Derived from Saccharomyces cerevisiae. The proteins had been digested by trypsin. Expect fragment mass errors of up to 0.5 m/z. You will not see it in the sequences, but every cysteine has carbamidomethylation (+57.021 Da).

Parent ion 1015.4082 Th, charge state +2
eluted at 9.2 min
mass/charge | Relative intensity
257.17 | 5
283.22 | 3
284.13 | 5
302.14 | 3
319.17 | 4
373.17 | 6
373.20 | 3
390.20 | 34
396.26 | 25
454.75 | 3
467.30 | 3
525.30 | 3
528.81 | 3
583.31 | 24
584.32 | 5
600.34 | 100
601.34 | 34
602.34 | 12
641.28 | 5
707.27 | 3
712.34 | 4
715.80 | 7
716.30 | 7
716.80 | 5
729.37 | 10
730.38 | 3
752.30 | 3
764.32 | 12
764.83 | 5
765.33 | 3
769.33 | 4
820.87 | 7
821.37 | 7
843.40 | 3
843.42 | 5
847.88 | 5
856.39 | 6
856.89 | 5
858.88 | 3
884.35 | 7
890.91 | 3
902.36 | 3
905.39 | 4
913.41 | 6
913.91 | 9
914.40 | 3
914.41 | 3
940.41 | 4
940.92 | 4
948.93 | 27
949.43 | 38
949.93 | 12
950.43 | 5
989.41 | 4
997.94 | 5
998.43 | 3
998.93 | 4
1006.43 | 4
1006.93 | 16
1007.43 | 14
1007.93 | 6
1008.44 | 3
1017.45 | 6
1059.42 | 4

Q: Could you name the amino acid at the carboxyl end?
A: Aspartate (D).

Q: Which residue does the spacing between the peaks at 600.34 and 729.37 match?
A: The gap amounts to 129.03; the matching residue is glutamate (E) at residue mass 129.04.

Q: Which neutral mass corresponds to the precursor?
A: 2028.802 Da, which is the difference m/z − 1.00728 multiplied by 2.

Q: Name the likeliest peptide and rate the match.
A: HMQDEQDSSENEPIANAD - 0.99

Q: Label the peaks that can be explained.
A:
600.34,y(6)
601.34,y(6) 13C
390.20,y(4)
948.93,b(17)++
583.31,y(6)-NH3
764.32,b(13)++
729.37,y(7)
884.35,b(7)
373.17,y(4)-NH3
641.28,b(5)
584.32,y(6)-NH3 13C
843.42,y(8)
319.17,y(3)
769.33,b(6)
712.34,y(7)-NH3
1059.42,y(10)
752.30,b(6)-NH3
730.38,y(7) 13C
302.14,y(3)-NH3

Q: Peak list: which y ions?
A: y3, y4, y6, y7, y8 and y10.

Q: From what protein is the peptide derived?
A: Nucleoporin NUP145 (NUP145, P49687), residues 396 to 413.

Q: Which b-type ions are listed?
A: b5, b6, b7, b13 and b17.

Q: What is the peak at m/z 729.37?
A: The ion observed at m/z 729.37 is y(7). It represents the last 7 residues (EPIANAD), charge 1+.